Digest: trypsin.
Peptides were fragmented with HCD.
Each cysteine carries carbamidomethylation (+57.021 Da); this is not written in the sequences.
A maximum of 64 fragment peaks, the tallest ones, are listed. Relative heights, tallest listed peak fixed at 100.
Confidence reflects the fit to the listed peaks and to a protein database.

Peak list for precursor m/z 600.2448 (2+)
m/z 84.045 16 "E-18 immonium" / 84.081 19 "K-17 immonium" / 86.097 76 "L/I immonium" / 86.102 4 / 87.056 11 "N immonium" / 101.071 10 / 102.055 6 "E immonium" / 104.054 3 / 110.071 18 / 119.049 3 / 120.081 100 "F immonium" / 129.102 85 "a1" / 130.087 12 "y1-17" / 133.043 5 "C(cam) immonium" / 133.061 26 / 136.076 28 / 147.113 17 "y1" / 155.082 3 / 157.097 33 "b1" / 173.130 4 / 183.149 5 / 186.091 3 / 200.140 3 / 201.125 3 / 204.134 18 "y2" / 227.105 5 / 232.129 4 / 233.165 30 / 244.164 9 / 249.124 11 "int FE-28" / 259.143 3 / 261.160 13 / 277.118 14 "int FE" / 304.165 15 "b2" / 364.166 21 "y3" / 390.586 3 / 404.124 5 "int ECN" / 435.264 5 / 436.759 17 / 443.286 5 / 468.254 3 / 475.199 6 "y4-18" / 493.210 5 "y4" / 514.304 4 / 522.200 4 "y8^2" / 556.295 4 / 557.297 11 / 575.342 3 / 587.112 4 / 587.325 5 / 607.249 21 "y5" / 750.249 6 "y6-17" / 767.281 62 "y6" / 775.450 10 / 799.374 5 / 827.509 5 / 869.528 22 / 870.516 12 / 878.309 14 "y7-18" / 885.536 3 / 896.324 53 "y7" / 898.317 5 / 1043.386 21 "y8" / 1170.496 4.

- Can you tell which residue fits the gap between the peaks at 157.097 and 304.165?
  Gap of 147.068 observed, consistent with residue mass 147.068 for phenylalanine (F).

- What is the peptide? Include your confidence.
  (+43.01)-LFECNECGK
Estimated confidence: firm
Other possibilities: nothing close

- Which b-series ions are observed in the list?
  b1 and b2.

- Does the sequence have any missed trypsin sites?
  No missed sites.

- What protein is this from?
  Zinc finger protein OZF (ZNF146, Q15072), residues 71 to 79.